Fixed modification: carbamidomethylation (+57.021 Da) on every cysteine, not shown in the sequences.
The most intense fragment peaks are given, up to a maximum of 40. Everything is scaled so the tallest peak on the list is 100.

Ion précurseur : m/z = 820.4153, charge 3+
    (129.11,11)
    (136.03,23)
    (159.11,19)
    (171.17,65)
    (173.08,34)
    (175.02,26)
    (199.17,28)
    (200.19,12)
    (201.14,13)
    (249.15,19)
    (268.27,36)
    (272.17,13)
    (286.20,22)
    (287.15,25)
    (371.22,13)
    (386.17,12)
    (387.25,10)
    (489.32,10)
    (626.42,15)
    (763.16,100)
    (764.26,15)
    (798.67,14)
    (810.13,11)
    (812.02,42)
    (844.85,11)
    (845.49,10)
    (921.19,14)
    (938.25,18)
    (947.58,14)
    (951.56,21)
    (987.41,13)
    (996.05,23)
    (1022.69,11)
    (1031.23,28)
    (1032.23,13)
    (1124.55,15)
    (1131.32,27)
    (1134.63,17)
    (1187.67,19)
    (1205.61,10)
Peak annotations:
| m/z | ion |
|---|---|
| 489.32 | y(5) |
| 626.42 | y(6) |
| 951.56 | y(9) |
| 1187.67 | y(11) |
| 844.85 | y(16)^2 |
| 938.25 | y(17)^2 |
| 1031.23 | y(19)^2 |
| 1131.32 | y(21)^2 |
| 199.17 | b(2) |
| 286.20 | b(3) |
| 798.67 | b(15)^2 |
| 129.11 | y(1)-H2O |
| 268.27 | b(3)-H2O |
| 171.17 | a(2) |
| 159.11 | immonium W |
Proposed peptide: VVSIADWADDTVHVSTHHATLGK
Certainty: 0.99
PTMs: none | Chemical formula: C108H167N31O35 | Calculated mass: 2458.2241 Da | Precursor mass error: -0.0 ppm | Cleavages seen: 10 of 22 | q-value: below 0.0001 | Protein: FeS assembly protein SufD (MSMEI_3044, I7FLB0) | Residues: 184-206 | Neutral mass: 2458.224 Da

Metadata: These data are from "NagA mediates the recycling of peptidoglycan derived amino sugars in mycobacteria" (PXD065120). Sample from Mycolicibacterium smegmatis. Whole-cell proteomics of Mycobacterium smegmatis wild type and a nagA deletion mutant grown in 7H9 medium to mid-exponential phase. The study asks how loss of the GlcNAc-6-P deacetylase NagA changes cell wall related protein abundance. Experimental condition: material: whole cells; medium: Middlebrook 7H9; time: mid-exponential phase (OD600 0.8); genotype: wild type. Peptides were produced with trypsin as the protease. Note that the instrument was Orbitrap Fusion. Fragment masses are of low resolution, good to about 0.5 m/z.